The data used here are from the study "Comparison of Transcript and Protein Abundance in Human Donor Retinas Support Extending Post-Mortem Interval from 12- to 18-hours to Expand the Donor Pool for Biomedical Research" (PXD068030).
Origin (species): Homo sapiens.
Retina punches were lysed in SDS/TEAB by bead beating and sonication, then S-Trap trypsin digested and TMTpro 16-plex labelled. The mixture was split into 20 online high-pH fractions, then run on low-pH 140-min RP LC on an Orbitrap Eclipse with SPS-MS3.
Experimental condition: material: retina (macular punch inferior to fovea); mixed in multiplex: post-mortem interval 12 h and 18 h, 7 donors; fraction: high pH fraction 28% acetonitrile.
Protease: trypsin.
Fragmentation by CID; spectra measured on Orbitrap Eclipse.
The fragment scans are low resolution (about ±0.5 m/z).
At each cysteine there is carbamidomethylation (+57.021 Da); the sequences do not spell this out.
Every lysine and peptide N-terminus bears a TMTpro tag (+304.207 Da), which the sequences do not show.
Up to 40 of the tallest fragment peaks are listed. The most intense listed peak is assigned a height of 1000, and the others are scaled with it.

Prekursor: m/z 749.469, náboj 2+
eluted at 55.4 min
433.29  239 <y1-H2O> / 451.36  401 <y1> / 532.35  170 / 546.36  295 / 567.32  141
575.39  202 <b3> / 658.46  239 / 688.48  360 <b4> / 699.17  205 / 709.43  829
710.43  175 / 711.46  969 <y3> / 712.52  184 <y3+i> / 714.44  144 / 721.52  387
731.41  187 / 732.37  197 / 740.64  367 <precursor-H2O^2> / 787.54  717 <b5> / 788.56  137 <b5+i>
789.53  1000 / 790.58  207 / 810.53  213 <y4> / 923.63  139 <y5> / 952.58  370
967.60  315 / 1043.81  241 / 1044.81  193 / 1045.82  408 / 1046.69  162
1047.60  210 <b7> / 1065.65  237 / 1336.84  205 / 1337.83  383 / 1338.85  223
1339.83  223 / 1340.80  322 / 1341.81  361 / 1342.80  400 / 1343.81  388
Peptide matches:
#1 GNVIVPYK, probability 0.80